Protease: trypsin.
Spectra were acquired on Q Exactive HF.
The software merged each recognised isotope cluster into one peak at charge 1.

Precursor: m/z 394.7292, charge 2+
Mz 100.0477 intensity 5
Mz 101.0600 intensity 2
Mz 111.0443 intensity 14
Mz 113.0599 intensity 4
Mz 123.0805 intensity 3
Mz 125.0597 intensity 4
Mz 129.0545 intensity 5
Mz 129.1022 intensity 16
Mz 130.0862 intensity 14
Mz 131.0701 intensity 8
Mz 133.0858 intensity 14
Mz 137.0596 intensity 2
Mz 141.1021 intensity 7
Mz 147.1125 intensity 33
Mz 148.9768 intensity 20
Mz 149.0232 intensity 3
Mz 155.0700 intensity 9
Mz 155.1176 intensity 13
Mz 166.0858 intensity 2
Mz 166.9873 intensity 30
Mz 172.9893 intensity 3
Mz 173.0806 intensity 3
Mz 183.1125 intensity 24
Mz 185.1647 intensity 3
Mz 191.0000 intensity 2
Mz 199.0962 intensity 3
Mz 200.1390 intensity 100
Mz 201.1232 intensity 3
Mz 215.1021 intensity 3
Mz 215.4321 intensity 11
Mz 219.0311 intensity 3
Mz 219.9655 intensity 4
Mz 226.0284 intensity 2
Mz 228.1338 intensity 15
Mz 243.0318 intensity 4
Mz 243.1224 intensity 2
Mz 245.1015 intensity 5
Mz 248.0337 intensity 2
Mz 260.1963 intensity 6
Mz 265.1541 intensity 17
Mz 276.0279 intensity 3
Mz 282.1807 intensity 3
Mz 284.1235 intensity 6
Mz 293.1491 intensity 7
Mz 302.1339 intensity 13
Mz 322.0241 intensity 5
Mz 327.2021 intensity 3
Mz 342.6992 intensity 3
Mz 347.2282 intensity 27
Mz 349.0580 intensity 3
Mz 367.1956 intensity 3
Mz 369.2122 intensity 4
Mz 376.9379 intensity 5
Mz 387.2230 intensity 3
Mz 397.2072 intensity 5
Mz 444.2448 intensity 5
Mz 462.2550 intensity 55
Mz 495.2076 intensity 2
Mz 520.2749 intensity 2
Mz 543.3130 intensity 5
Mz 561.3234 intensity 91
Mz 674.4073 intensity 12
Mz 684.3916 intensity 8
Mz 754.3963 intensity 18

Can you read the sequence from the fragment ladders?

The precursor sits at m/z 394.7292 with charge 2+, so the neutral mass is 787.444 Da.

The y ions, taken from the C-terminus, build up from water plus a proton (19.018):
y1 147.1125: +128.0947 = K
y2 260.1963: +113.0838 = L/I
y3 347.2282: +87.0319 = S
y4 462.2550: +115.0268 = D
y5 561.3234: +99.0684 = V
y6 674.4073: +113.0839 = L/I
Spacing between the final y ion and MH+: 114.04 = N

The b series goes from the N-terminus, and its starting value is a proton (1.007):
b2 228.1338: +227.1265 = a gap that may be A + R, or L/I + N, or Q + V (this step gives no order)
b3 327.2021: +99.0683 = V

Matched to NLVDSLK, 787.444 Da calc. Telling L from I takes more than these masses.

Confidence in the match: 0.99
Explained peaks:
- a2+, 200.1390
- y5+, 561.3234
- y4+, 462.2550
- y1+, 147.1125
- y3+, 347.2282
- int(SL-H2O), 183.1125
- y1-H2O+, 129.1022
- b2+, 228.1338
- y1-NH3+, 130.0862
- int(VDS), 302.1339
- y6+, 674.4073
- int(VDS-H2O), 284.1235
- y2+, 260.1963
- y4-H2O+, 444.2448
- y5-H2O+, 543.3130
- int(VD), 215.1021
- int(SL), 201.1232
- b3+, 327.2021